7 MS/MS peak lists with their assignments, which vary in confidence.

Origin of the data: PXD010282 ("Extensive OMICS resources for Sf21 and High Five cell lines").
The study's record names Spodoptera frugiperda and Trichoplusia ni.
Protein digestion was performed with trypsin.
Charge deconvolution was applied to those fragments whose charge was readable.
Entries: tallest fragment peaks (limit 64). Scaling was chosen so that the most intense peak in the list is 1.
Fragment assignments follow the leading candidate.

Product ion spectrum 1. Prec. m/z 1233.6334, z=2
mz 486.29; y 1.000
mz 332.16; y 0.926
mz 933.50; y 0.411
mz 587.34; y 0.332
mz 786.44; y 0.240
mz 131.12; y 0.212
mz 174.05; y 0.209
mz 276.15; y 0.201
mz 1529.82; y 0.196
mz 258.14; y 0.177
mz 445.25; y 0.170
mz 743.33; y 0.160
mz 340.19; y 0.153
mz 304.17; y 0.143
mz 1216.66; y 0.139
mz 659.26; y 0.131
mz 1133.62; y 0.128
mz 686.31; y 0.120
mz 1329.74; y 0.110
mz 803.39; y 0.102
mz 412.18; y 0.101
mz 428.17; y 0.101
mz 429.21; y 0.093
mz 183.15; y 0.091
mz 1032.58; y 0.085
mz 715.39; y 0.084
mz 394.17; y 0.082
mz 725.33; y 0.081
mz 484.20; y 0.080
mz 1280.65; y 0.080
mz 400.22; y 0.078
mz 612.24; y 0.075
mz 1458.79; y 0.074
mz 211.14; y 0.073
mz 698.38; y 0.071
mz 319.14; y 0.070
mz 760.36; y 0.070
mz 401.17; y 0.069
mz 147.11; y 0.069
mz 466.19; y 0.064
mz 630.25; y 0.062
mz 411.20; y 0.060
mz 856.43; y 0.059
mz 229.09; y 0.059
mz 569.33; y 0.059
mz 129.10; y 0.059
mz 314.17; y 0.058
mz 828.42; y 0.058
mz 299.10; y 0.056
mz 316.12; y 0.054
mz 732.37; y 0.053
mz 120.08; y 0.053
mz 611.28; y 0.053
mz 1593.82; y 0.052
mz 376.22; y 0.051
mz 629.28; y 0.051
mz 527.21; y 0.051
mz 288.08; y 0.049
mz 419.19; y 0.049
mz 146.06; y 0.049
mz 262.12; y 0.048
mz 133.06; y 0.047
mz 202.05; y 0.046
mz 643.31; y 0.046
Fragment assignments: 120.08 [imm F] | 129.10 [y1-H2O] | 147.11 [y1] | 183.15 [internal PI-CO] | 211.14 [internal PI] | 229.09 [internal NGG] | 258.14 [y2-H2O] | 276.15 [y2] | 304.17 [a2] | 314.17 [internal IAE] | 316.12 [internal SNGG] | 332.16 [b2] | 340.19 [internal PIE] | 419.19 [internal W(diox)IS] | 445.25 [b3] | 486.29 [y4] | 569.33 [y5-H2O] | 587.34 [y5] | 686.31 [b6-NH3] | 698.38 [y6-NH3] | 715.39 [y6] | 732.37 [a7] | 743.33 [b7-NH3] | 760.36 [b7] | 786.44 [y7] | 856.43 [b8-NH3] | 933.50 [y8] | 1032.58 [y9] | 1133.62 [y10] | 1216.66 [y11-CH4SO] | 1280.65 [y11] | 1329.74 [y12-CH4SO] | 1458.79 [y13-CH4SO] | 1529.82 [y14-CH4SO] | 1593.82 [y14]
Putative peptide: IW(diox)ISNGGIAEIM(ox)TVFAQTPIEK [0.85]

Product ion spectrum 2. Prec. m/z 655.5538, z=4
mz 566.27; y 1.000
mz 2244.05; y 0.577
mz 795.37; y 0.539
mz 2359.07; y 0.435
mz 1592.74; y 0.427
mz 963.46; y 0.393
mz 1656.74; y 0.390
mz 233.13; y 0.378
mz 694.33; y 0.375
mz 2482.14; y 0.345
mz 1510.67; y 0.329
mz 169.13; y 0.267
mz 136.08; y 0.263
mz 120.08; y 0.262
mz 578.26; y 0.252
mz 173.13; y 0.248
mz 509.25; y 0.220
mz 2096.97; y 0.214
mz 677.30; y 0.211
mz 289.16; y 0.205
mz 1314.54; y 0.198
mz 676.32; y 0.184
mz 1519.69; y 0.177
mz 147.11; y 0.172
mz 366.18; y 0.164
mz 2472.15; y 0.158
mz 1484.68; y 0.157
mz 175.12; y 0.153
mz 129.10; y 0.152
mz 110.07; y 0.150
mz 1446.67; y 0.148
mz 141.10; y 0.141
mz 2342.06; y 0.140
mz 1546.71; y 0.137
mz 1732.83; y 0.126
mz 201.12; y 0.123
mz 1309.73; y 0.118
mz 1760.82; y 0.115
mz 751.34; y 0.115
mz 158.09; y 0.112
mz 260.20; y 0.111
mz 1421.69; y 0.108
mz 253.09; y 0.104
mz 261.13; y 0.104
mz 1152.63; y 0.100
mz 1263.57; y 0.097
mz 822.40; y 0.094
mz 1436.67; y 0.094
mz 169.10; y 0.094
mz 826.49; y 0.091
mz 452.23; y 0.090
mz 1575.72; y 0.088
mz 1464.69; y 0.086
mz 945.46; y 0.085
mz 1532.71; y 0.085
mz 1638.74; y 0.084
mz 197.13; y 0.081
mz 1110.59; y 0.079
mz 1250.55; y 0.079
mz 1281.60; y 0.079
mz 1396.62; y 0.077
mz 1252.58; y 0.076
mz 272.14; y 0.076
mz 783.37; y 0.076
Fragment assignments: no ion series assigned
Putative peptide: no peptide assigned

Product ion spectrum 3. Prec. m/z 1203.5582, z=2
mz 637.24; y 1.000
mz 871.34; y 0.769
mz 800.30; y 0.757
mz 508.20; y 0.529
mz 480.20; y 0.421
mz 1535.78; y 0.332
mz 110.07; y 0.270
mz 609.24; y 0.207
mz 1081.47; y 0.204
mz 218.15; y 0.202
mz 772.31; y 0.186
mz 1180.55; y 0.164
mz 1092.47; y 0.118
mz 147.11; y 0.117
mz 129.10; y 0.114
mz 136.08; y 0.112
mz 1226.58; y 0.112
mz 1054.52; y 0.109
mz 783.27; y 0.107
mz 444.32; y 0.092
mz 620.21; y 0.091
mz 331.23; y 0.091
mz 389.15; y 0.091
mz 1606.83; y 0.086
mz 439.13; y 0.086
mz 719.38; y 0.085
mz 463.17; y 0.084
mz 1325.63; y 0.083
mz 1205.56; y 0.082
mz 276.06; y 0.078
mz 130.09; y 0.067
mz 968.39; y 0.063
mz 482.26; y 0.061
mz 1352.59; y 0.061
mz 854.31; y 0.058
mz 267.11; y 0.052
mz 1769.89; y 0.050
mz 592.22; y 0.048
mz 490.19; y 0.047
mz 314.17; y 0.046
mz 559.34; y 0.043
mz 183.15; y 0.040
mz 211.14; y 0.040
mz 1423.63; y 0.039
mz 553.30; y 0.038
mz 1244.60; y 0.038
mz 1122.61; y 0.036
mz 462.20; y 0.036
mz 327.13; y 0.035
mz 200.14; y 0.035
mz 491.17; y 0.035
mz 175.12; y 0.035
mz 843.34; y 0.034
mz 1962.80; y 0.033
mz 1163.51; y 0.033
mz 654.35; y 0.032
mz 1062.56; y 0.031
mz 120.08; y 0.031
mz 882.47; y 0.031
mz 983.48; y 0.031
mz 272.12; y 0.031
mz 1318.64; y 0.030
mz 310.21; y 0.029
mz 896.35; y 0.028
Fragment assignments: 110.07 [imm H] | 129.10 [y1-H2O] | 130.09 [y1-NH3] | 136.08 [imm Y] | 147.11 [y1] | 183.15 [internal PI-CO] | 200.14 [y2-H2O] | 211.14 [internal PI] | 218.15 [y2] | 267.11 [internal HE] | 272.12 [internal VGD] | 276.06 [internal C(cam)D] | 310.21 [internal PIV] | 331.23 [y3] | 389.15 [internal C(cam)DL] | 439.13 [internal YC(cam)D] | 444.32 [y4] | 480.20 [a4] | 482.26 [internal PIVGD] | 490.19 [b4-H2O] | 491.17 [b4-NH3] | 508.20 [b4] | 553.30 [internal PIVGDA] | 559.34 [y5] | 609.24 [a5] | 620.21 [b5-NH3] | 637.24 [b5] | 719.38 [y6] | 772.31 [a6] | 783.27 [b6-NH3] | 800.30 [b6] | 843.34 [a7] | 854.31 [b7-NH3] | 871.34 [b7] | 968.39 [b8] | 1054.52 [y9] | 1081.47 [b9] | 1163.51 [b10-NH3] | 1180.55 [b10] | 1226.58 [y11] | 1325.63 [y12] | 1352.59 [b12] | 1423.63 [b13] | 1535.78 [y14] | 1606.83 [y15] | 1769.89 [y16] | 1962.80 [b17]
Putative peptide: C(cam)LN(-nh3)HEYAPIVGDATYC(cam)DLIAK [0.70]

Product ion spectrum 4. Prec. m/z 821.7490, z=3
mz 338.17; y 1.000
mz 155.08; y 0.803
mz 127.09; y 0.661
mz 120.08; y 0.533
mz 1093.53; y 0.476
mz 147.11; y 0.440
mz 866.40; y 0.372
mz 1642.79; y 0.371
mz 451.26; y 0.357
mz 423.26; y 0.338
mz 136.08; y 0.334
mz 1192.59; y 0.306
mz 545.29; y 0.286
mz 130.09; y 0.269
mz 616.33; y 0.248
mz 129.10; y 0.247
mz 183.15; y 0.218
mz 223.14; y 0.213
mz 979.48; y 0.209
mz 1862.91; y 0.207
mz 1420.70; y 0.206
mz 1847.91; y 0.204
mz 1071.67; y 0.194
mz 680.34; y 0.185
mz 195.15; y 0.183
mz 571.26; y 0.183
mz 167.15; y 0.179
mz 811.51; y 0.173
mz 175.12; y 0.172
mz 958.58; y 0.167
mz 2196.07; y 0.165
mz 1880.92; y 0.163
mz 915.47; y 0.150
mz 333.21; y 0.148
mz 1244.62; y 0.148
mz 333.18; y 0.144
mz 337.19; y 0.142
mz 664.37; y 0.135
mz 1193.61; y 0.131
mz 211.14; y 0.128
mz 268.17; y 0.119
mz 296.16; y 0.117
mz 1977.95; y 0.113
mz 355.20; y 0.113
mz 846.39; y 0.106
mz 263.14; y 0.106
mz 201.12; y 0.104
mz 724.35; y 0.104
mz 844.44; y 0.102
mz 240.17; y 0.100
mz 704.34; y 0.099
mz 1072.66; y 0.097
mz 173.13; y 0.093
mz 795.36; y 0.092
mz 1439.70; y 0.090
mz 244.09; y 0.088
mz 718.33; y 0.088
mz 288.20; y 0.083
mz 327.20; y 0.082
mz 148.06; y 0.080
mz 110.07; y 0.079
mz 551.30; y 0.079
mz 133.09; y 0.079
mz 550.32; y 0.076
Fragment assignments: 127.09 [a2] | 129.10 [y1-H2O] | 130.09 [y1-NH3] | 136.08 [imm Y] | 147.11 [y1] | 155.08 [b2] | 240.17 [a3] | 268.17 [b3] | 327.20 [a4] | 333.21 [y3] | 337.19 [b4-H2O] | 355.20 [b4] | 545.29 [y5] | 616.33 [y6] | 844.44 [y8] | 915.47 [y9] | 1847.91 [b18] | 1862.91 [y18-H2O] | 1880.92 [y18] | 1977.95 [y19-H2O] | 2196.07 [y21]
Putative peptide: GPLSIDEGAIAPLYLALDAPDSVK plus a calcium ion in place of two protons (+37.947 Da), site not determined [0.40]

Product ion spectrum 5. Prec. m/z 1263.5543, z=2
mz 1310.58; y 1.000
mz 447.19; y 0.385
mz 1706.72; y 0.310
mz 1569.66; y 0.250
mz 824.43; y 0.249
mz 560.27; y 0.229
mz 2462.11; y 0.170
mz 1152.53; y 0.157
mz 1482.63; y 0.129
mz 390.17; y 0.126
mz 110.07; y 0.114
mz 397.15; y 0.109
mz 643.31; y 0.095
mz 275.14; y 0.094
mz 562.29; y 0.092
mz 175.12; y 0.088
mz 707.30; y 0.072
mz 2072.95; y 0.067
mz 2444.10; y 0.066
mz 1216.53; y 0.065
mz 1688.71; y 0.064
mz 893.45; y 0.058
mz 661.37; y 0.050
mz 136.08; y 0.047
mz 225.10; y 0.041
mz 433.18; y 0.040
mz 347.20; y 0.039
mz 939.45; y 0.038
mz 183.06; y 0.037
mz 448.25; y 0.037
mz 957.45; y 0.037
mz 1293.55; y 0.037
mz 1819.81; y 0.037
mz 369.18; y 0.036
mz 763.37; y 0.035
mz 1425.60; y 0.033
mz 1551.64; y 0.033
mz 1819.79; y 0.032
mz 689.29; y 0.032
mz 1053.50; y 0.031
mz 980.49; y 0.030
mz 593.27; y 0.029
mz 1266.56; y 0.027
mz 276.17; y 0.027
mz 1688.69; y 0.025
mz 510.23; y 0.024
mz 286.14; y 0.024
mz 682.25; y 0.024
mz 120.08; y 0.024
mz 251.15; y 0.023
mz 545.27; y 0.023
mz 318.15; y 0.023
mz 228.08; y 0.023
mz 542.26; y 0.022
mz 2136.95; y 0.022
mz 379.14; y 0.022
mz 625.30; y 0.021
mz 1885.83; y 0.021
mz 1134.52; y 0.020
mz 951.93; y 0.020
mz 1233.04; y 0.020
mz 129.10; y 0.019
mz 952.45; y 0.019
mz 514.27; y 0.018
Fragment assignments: 110.07 [imm H] | 120.08 [imm F] | 136.08 [imm Y] | 175.12 [y1] | 225.10 [internal HS] | 251.15 [internal IH] | 275.14 [b2] | 276.17 [y2] | 286.14 [internal DGL] | 318.15 [internal GLM(ox)] | 347.20 [y3] | 390.17 [b3] | 397.15 [internal HSGD] | 433.18 [internal DGLM(ox)] | 447.19 [b4] | 448.25 [y4] | 542.26 [b5-H2O] | 545.27 [y5-NH3] | 560.27 [b5] | 562.29 [y5] | 643.31 [b6-CH4SO] | 661.37 [y6] | 689.29 [b6-H2O] | 707.30 [b6] | 824.43 [y7] | 893.45 [b8-CH4SO] | 939.45 [y8] | 957.45 [b8] | 980.49 [b9-CH4SO] | 1053.50 [y9] | 1152.53 [b11-CH4SO] | 1216.53 [b11] | 1293.55 [y11-NH3] | 1310.58 [y11] | 1425.60 [y12] | 1482.63 [y13] | 1551.64 [y14-H2O] | 1569.66 [y14] | 1688.71 [y15-H2O] | 1706.72 [y15] | 1819.81 [y16] | 2072.95 [y19-CH4SO] | 2136.95 [y19]
Putative peptide: (fo)-FVDGLM(ox)IHSGDPC(cam)NDYVNTATR [0.90]

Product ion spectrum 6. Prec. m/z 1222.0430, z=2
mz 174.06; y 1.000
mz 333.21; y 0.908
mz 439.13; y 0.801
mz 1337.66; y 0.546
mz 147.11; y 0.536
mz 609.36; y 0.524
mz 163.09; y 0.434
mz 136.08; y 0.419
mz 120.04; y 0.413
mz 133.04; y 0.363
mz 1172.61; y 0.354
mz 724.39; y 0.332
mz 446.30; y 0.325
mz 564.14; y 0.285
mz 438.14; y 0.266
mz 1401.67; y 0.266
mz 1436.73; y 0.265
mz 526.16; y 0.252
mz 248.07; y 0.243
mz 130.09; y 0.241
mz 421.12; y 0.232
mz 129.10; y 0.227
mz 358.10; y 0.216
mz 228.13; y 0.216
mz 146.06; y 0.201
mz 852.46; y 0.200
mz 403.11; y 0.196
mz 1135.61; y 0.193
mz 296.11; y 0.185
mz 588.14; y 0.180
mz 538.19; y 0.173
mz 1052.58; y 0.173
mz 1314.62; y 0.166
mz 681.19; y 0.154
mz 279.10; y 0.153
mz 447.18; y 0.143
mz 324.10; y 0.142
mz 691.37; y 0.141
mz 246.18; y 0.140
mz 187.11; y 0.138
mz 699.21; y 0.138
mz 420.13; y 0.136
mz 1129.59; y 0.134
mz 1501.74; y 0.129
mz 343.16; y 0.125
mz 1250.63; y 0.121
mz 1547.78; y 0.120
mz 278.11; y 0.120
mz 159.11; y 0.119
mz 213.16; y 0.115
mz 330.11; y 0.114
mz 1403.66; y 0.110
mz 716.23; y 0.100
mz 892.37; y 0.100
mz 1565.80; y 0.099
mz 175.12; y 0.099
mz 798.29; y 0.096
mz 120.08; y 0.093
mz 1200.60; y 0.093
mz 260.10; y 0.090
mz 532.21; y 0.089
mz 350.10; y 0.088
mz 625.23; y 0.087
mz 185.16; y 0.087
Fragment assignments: 129.10 [y1-H2O] | 130.09 [y1-NH3] | 133.04 [imm C(cam)] | 136.08 [imm Y] | 147.11 [y1] | 163.09 [a1] | 246.18 [y2] | 260.10 [b2-H2O] | 278.11 [b2] | 333.21 [y3] | 343.16 [internal DVQ] | 350.10 [internal SDM(ox)] | 420.13 [b3-H2O] | 438.14 [b3] | 439.13 [internal C(cam)YD] | 446.30 [y4] | 526.16 [internal SC(cam)YD] | 609.36 [y5] | 716.23 [b5] | 724.39 [y6] | 852.46 [y7] | 1052.58 [y9] | 1135.61 [y10-CH4SO] | 1250.63 [y11-CH4SO] | 1314.62 [y11] | 1337.66 [y12-CH4SO] | 1401.67 [y12] | 1436.73 [y13-CH4SO]
Putative peptide: W(kyn)SC(cam)YDVQVSDM(ox)SLQDYISVK [0.90]

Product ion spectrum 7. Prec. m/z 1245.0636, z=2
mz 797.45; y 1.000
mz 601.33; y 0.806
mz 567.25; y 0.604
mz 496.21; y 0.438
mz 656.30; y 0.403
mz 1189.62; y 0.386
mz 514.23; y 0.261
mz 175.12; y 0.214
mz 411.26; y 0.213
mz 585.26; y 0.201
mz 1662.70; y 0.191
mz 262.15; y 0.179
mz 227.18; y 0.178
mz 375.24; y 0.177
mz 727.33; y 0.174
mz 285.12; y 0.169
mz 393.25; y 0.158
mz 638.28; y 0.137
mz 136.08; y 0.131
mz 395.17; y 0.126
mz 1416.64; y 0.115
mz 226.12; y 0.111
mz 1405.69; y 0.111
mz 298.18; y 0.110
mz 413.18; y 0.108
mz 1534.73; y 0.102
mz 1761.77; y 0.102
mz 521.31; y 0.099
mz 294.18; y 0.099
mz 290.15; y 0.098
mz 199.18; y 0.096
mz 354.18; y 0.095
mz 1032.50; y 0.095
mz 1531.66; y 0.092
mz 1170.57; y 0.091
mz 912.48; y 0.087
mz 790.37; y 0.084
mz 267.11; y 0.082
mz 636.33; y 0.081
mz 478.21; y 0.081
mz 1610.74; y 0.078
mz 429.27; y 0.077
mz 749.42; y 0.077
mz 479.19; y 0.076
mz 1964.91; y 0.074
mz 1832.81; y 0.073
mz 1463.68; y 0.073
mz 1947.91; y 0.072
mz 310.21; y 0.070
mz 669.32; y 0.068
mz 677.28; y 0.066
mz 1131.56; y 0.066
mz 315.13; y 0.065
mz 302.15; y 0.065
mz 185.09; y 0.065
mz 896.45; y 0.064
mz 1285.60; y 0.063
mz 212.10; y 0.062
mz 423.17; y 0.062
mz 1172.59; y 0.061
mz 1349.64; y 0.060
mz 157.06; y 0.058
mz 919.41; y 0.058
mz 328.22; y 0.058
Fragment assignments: 136.08 [imm Y] | 175.12 [y1] | 290.15 [y2] | 423.17 [b3] | 677.28 [y6] | 790.37 [y7] | 919.41 [y8] | 1032.50 [y9] | 1131.56 [y10] | 1349.64 [y12] | 1463.68 [y13] | 1610.74 [y14] | 1964.91 [y17]
Putative peptide: QMYTPQ(deam)QFNSMVLELNASDDR via the M+1 peak [0.55]; alternatively QMYTPQQ(deam)FNSMVLELNASDDR via the M+1 peak [0.30]